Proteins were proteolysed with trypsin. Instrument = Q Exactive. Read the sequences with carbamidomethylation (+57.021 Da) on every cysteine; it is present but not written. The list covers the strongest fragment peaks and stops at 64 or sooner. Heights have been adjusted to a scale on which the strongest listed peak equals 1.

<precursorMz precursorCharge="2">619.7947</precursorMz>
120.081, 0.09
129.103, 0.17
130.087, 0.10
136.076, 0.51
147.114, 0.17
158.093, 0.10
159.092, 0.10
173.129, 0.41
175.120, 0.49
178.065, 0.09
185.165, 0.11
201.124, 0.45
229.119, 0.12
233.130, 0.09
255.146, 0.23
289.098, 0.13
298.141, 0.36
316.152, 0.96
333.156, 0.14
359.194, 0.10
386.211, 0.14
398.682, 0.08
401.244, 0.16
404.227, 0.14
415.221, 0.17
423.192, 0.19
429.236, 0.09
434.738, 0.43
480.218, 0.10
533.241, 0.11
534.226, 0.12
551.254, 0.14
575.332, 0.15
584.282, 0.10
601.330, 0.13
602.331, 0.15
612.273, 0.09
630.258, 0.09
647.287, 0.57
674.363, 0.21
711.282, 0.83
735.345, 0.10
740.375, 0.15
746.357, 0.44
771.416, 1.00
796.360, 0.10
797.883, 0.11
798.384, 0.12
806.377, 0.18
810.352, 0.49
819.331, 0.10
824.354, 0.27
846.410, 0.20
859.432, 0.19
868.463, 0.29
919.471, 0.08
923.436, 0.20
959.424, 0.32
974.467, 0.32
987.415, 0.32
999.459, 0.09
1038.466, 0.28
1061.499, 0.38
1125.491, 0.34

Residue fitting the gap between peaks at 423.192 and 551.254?
A residue mass of 128.059, that of glutamine (Q), matches the observed gap of 128.062.

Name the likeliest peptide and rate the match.
#1 ISDLVCQM(ox)EK (prob. 0.99)

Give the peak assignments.
129.103,y(1)-H2O
130.087,y(1)-NH3
147.114,y(1)
173.129,a(2)
201.124,b(2)
298.141,b(3)-H2O
316.152,b(3)
359.194,y(3)-CH4SO
401.244,a(4)
415.221,SDLV internal
423.192,y(3)
429.236,b(4)
533.241,y(4)-H2O
534.226,y(4)-NH3
551.254,y(4)
647.287,y(5)-CH4SO
711.282,y(5)
746.357,y(6)-CH4SO
798.384,b(7)-H2O
810.352,y(6)
859.432,y(7)-CH4SO
923.436,y(7)
974.467,y(8)-CH4SO
1038.466,y(8)
1061.499,y(9)-CH4SO
1125.491,y(9)

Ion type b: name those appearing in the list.
b2, b3 and b4.

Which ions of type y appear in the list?
y1, y3, y4, y5, y6, y7, y8 and y9.

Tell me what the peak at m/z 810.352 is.
It is y(6) at m/z 810.352: the last 6 residues (VCQMEK), charge 1+.